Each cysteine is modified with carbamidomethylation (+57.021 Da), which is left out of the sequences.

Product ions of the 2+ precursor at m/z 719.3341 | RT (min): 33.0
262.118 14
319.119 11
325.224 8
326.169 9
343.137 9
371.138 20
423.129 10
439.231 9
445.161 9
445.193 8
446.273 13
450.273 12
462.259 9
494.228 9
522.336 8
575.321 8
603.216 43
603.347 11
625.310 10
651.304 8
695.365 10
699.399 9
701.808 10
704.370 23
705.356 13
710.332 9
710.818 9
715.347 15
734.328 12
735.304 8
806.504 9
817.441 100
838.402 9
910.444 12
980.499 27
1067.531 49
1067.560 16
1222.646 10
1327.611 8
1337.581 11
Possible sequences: {"CN(-nh3)ISYLEEWLK": "75%", "other": "25%"}
Peaks accounted for:
262.118 14 n/a
319.119 11 n/a
325.224 8 n/a
326.169 9 n/a
343.137 9 a3
371.138 20 b3
423.129 10 n/a
439.231 9 n/a
445.161 9 n/a
445.193 8 n/a
446.273 13 y3
450.273 12 n/a
462.259 9 n/a
494.228 9 n/a
522.336 8 n/a
575.321 8 y4
603.216 43 b5-H2O
603.347 11 n/a
625.310 10 n/a
651.304 8 n/a
695.365 10 n/a
699.399 9 n/a
701.808 10 n/a
704.370 23 y5
705.356 13 n/a
710.332 9 precursor-H2O++
710.818 9 precursor-NH3++
715.347 15 n/a
734.328 12 b6
735.304 8 n/a
806.504 9 n/a
817.441 100 y6
838.402 9 n/a
910.444 12 n/a
980.499 27 y7
1067.531 49 y8
1067.560 16 n/a
1222.646 10 n/a
1327.611 8 n/a
1337.581 11 n/a

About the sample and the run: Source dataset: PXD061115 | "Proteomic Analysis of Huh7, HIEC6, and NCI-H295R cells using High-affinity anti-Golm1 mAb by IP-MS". Taxonomy: Homo sapiens. The sample: strain: NCI-H295R; treatment: control IgG pull-down; extract: immunoprecipitation. The digesting enzyme was trypsin. Which instrument? Bruker Daltonics timsTOF series.